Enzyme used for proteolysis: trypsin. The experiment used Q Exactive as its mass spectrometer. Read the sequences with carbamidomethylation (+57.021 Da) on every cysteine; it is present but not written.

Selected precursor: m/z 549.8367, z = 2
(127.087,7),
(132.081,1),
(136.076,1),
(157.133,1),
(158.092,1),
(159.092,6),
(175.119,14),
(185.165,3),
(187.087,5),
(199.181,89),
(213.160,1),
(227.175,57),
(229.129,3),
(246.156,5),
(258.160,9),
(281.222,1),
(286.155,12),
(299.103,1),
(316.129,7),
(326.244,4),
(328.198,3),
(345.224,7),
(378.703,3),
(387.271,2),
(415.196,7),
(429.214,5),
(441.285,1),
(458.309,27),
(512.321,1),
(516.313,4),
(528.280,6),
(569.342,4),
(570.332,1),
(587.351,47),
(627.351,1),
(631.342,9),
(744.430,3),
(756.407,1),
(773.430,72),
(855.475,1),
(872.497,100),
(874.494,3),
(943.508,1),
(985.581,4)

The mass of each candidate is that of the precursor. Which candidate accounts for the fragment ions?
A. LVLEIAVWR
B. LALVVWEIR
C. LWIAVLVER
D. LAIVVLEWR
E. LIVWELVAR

E, sequence LIVWELVAR. Per candidate, the matched b and y ions number 5 for A, 2 for B, 3 for C, 2 for D and 11 for E.

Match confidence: very strong
Ion assignments: y1-NH3 at 158.092; immonium W at 159.092; y1 at 175.119; internal IV-CO at 185.165; a2 at 199.181; internal IV at 213.160; b2 at 227.175; y2-NH3 at 229.129; y2 at 246.156; internal VW-CO at 258.160; internal VW at 286.155; internal WE at 316.129; b3 at 326.244; y3-NH3 at 328.198; y3 at 345.224; y6-NH3 2+ at 378.703; internal VWE at 415.196; internal WEL at 429.214; y4-NH3 at 441.285; y4 at 458.309; b4 at 512.321; internal IVWE at 528.280; y5-H2O at 569.342; y5 at 587.351; y6-NH3 at 756.407; y6 at 773.430; y7-NH3 at 855.475; y7 at 872.497; y8 at 985.581
Likely also present: LLAENYGAAIDEVLR (3+), giving y3 at 387.271; y4 at 516.313; y5 at 631.342; y6 at 744.430; y9 at 943.508